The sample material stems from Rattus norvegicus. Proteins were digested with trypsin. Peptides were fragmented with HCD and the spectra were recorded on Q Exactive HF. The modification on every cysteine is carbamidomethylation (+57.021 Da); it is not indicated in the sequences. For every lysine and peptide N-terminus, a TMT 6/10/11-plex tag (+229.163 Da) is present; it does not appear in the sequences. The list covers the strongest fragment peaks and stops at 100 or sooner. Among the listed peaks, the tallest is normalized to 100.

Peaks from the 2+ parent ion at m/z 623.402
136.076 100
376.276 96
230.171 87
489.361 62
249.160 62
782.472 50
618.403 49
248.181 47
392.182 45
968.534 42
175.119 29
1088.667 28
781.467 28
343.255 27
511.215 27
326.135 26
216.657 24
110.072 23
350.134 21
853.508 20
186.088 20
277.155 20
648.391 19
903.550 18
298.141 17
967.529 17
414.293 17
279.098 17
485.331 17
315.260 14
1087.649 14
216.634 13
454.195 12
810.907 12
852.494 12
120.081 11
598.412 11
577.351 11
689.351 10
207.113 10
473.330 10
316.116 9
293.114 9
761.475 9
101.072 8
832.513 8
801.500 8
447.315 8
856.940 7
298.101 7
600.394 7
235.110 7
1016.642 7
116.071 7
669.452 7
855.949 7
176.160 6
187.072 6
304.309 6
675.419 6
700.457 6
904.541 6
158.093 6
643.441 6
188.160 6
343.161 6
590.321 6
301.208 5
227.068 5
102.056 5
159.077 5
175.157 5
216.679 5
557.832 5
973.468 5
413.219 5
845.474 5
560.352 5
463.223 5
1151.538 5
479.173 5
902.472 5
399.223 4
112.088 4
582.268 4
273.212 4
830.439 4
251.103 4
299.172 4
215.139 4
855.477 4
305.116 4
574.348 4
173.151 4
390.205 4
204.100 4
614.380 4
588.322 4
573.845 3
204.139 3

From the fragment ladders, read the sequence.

The 2+ precursor ion, m/z 623.402, has neutral mass 1244.789 Da.

The y series goes from the C-terminus, and its starting value is water plus a proton (19.018):
y1 376.276: +357.258 = K(+229.16)
y3 577.351: +201.075 = possibly N + S
y4 648.391: +71.040 = A
y5 761.475: +113.084 = L/I
y6 832.513: +71.038 = A
y7 903.550: +71.037 = A
The whole peptide (MH+) lies 342.25 above the last y ion, matching L/I with the terminal +229.16

b series, read from the N-terminus, starting from a proton (1.007):
b1 343.255: +342.248 = L/I with the terminal +229.16
b2 414.293: +71.038 = A
b3 485.331: +71.038 = A
b4 598.412: +113.081 = L/I
b5 669.452: +71.040 = A
From the last b ion to the whole peptide (MH+ - H2O): 558.33 = a gap of unknown composition

Together the steps give LAALA[gap 201.075]K, with each open stretch written as its mass. L is written for L/I.

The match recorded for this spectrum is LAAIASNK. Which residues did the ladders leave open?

Gap 201.075 -> SN (201.075)
Total: 1244.786 Da calculated, 1244.789 Da from the precursor.

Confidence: 99%
Fragment matches:
230.171 tag ion
315.260 a(1)
343.255 b(1)
376.276 y(1)
414.293 b(2)
485.331 b(3)
577.351 y(3)
598.412 b(4)
648.391 y(4)
669.452 b(5)
761.475 y(5)
832.513 y(6)
853.508 b(7)-NH3
903.550 y(7)